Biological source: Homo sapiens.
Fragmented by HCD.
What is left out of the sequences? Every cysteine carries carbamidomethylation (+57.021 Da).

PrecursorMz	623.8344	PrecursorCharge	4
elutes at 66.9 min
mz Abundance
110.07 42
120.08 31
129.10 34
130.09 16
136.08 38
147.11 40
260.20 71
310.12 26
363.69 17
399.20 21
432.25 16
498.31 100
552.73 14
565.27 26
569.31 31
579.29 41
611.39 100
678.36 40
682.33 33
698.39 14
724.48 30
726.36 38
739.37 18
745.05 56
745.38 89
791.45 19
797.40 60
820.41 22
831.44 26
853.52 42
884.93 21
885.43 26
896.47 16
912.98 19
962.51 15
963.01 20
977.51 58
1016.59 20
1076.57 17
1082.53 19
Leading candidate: RILDILEYIHEHEYVHGDIK [almost certain]
PTMs: none; Mass error: +9.0 ppm; Organism: Homo sapiens; Neutral mass: 2491.308 Da; Residues the ladder does not order: R1-D4, H10-E11, H12-E13, G17-D18
Assignments:
b5+ 611.39
b4+ 498.31
b18+++ 13C 745.38
y2+ 260.20
b18+++ 745.05
Imm-H 110.07
b7+ 853.52
y1+ 147.11
Imm-Y 136.08
y1-H2O+ 129.10
y11++ 682.33
y5+ 569.31
b6+ 724.48
int HGD 310.12
y7+ 831.44
y14++ 13C 885.43
y13++ 820.41
y14++ 884.93
b8+ 1016.59
b15++ 13C 963.01
b14++ 912.98
y1-NH3+ 130.09
y4+ 432.25
b15++ 962.51
b11++ 698.39